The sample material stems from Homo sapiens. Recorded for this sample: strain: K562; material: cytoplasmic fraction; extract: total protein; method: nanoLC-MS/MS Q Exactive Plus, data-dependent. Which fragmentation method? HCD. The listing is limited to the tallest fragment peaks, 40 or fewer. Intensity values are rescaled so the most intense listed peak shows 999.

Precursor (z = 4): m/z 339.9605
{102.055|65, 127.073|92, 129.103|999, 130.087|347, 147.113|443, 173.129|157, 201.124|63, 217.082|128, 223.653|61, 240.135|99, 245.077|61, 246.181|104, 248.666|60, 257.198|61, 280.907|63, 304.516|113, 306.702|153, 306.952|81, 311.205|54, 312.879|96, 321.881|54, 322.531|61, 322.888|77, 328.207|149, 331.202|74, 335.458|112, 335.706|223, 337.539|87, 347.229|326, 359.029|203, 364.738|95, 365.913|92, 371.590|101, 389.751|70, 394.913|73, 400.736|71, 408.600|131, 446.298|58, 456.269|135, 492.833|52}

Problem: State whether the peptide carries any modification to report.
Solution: None.

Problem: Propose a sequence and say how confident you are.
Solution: DEKKKGPKVTVK
Certainty: 99%

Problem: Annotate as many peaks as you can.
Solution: y(1)-H2O at 129.103, y(1) at 147.113, y(1)-NH3 at 130.087, y(3) at 347.229, precursor-NH3^4 at 335.706, VT-CO internal at 173.129, b(8)^2 at 456.269, a(2) at 217.082, b(8)^3 at 304.516, precursor-H2O^4 at 335.458, y(2) at 246.181, y(10)^3 at 371.590, y(7)^2 at 364.738, b(9)^3 at 337.539, immonium E at 102.055, VT internal at 201.124, KK internal at 257.198, y(4)^2 at 223.653, b(2) at 245.077, y(4) at 446.298, y(11)^4 at 311.205, y(9)^2 at 492.833